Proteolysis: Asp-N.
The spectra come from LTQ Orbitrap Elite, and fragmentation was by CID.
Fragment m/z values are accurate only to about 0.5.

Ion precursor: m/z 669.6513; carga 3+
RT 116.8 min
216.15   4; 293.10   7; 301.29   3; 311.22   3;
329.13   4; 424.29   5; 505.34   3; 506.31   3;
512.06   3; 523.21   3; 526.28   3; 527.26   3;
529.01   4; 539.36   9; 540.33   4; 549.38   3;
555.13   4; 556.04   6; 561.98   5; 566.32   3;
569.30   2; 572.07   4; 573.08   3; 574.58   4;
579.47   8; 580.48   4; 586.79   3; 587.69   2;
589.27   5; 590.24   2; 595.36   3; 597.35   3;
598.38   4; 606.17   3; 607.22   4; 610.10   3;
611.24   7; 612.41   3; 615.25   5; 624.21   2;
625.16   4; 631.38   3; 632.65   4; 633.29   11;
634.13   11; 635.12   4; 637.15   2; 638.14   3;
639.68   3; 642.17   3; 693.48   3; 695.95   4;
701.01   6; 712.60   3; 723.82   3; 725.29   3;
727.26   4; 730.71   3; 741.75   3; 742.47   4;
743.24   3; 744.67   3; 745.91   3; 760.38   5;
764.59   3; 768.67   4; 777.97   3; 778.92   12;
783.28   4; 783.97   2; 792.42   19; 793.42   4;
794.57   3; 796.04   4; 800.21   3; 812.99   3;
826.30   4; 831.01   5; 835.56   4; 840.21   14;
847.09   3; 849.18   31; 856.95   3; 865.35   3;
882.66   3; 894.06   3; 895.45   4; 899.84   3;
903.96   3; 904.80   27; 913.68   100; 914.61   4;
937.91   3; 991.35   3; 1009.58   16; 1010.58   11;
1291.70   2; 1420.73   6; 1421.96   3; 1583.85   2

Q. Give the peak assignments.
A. 311.22 y2 +EY | 424.29 y3 +I | 701.01 y11++ | 607.22 b5 | 1291.70 b11 | 1420.73 b12 +E | 1583.85 b13 +Y | 792.42 b13++ | 849.18 b14++ +I | 913.68 b15++ +E | 293.10 y2-H2O | 589.27 b5-H2O | 840.21 b14-H2O++ | 579.47 a5 | 904.80 b15-H2O++ or b15-NH3++

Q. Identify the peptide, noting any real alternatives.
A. {"DYQSLSLALYHEYIEY": "99%"}

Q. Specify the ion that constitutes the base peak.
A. That's b15++ at m/z 913.68, in other words the first 15 residues (DYQSLSLALYHEYIE), charge 2+.

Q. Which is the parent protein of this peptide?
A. Protein rds1 (rds1, P53693), residues 78 to 93.

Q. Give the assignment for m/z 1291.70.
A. The signal at m/z 1291.70 is annotated b11: the first 11 residues (DYQSLSLALYH), charge 1+.

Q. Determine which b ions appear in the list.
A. b5, b11, b12, b13, b14 and b15.